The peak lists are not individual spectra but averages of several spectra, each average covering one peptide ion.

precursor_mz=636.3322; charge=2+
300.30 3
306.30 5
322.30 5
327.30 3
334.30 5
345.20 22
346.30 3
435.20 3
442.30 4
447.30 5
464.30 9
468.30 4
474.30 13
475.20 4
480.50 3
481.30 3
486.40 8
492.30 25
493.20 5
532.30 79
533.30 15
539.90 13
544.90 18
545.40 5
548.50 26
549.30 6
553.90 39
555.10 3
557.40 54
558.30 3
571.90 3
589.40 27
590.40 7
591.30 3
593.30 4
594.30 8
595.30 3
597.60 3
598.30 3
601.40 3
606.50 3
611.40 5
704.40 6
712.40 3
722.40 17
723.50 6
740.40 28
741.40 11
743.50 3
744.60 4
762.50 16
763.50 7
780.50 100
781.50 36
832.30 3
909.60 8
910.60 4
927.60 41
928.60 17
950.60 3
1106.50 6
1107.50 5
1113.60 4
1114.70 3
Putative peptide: SAWFFTPLRF - 99%
Mods: none | Chemical formula: C65H86N14O13 | Calculated mass: 1270.6499 Da | Explained intensity: 75% | Backbone bonds with an ion: 7 of 9 | Residues the ladder does not order: S1-A2, F5-T6
Ion assignments: 322.30 is y2; 327.30 is b3-18; 345.20 is b3; 435.20 is y3; 464.30 is a4 or y7^2+; 474.30 is b4-18; 475.20 is b4-18 13C; 492.30 is b4; 493.20 is b4 13C; 532.30 is y4; 533.30 is y4 13C; 548.50 is y8-18^2+; 553.90 is b9^2+; 557.40 is y8^2+; 712.40 is a6; 722.40 is b6-18; 723.50 is b6-18 13C; 740.40 is b6; 741.40 is b6 13C; 762.50 is y6-18; 780.50 is y6; 781.50 is y6 13C; 909.60 is y7-18; 927.60 is y7; 928.60 is y7 13C; 950.60 is b8; 1113.60 is y8; 1114.70 is y8 13C

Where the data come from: Sample organism: Schizosaccharomyces pombe. The fragmentation method was CID. Expect fragment mass errors of up to 0.5 m/z.